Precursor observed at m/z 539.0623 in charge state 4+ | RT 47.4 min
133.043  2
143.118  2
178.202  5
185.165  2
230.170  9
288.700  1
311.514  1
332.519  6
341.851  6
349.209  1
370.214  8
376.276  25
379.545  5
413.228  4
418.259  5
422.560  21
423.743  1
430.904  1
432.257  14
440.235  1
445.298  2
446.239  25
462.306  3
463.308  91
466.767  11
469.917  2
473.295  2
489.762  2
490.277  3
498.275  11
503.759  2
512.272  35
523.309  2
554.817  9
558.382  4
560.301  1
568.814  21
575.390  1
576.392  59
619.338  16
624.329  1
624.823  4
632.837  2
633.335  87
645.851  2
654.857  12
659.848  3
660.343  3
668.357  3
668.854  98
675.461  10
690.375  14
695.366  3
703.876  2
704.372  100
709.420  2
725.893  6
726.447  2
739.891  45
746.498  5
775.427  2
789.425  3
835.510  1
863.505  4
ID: [+229.1629]-SRPVGHC[+57.0215]LEAAAVLSK[+229.1629]
Conf.: 99%
Error: +0.4 ppm; Intensity explained: 83%; Backbone bonds with an ion: 11 of 15; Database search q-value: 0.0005; Source protein: Pyruvate dehydrogenase E1 component subunit beta, mitochondrial (Pdhb, Q9D051); Location: 243-258; Protein's organism: Mus musculus; Cleavage: one end was not made by the enzyme; Residues the ladder does not order: S1-G5
Interpreted peaks: 376.276 y1, 463.308 y2, 576.392 y3, 288.700 y3²⁺, 675.461 y4, 746.498 y5, 726.447 b5, 863.505 b6, 432.257 b6²⁺, 512.272 b7²⁺, 341.851 b7³⁺, 568.814 b8²⁺, 379.545 b8³⁺, 633.335 b9²⁺, 422.560 b9³⁺, 668.854 b10²⁺, 446.239 b10³⁺, 704.372 b11²⁺, 469.917 b11³⁺, 739.891 b12²⁺, 789.425 b13²⁺, 445.298 y2-H2O, 558.382 y3-H2O, 709.420 b5-NH3, 423.743 b6-NH3²⁺, 503.759 b7-NH3²⁺, 560.301 b8-NH3²⁺, 624.329 b9-H2O²⁺, 624.823 b9-NH3²⁺, 659.848 b10-H2O²⁺, 660.343 b10-NH3²⁺, 695.366 b11-H2O²⁺, 835.510 a6, 133.043 immonium C(cam), 230.170 cleaved tag

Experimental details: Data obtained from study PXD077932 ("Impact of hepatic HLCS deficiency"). Species of origin: Mus musculus. Conditions of this sample: run type: fraction series; material: liver; genotype: Hlcs floxed; time: 24 h fasted; tmt mix: eGFP-injected control and iCre-injected Hlcs liver knockout; fraction: 6. For digestion, trypsin was used. The measurements used Orbitrap Fusion Lumos as the mass spectrometer and HCD for fragmentation.